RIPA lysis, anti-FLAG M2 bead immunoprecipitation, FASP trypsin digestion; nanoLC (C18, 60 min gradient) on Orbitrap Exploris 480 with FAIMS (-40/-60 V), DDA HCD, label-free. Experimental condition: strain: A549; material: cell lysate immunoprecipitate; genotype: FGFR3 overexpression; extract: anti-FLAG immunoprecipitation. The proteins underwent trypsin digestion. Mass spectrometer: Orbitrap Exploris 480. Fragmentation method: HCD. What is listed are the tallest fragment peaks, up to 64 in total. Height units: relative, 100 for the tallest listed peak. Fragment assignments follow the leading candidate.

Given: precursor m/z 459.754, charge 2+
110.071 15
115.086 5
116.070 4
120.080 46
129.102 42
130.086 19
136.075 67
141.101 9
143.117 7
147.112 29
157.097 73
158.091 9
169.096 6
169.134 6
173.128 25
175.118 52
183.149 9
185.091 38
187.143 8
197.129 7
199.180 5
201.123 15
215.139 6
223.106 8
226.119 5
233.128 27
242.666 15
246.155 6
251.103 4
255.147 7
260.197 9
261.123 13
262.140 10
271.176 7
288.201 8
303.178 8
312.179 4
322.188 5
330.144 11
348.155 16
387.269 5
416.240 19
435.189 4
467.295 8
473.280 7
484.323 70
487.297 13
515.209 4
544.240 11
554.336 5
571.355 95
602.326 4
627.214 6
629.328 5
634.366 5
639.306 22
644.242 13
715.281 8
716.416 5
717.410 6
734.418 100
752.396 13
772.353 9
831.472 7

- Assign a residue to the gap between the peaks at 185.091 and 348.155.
  Observed difference: 163.064. Matching residue: tyrosine (Y). Residue mass: 163.063.

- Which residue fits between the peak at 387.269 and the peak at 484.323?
  For a gap of 97.054, the match is proline (P), with residue mass 97.053.

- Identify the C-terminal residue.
  The residue is arginine (R).

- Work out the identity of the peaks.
  175.118 y1 +R | 288.201 y2 +L | 387.269 y3 +V | 484.323 y4 +P | 242.666 y4^2 | 571.355 y5 +S | 734.418 y6 +Y | 831.472 y7 +P | 416.240 y7^2 | 185.091 b2 +SP | 348.155 b3 +Y | 435.189 b4 +S | 158.091 y1-NH3 | 271.176 y2-NH3 | 467.295 y4-NH3 | 716.416 y6-H2O | 330.144 b3-H2O | 157.097 a2 | 169.134 int(PV-CO) | 197.129 int(PV) | 223.106 int(YS-CO) | 233.128 int(PY-CO) | 251.103 int(YS) | 261.123 int(PY) | 136.075 imm Y

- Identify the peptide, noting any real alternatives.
  1. SPYSPVLR, probability 0.99

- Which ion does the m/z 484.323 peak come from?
  m/z 484.323: y4, the last 4 residues (PVLR), charge 1+.

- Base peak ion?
  m/z 734.418 is labelled y6, which refers to the last 6 residues (YSPVLR), charge 1+.

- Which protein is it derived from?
  Cyclin-dependent kinase 13 (CDK13, Q14004), residues 397 to 404.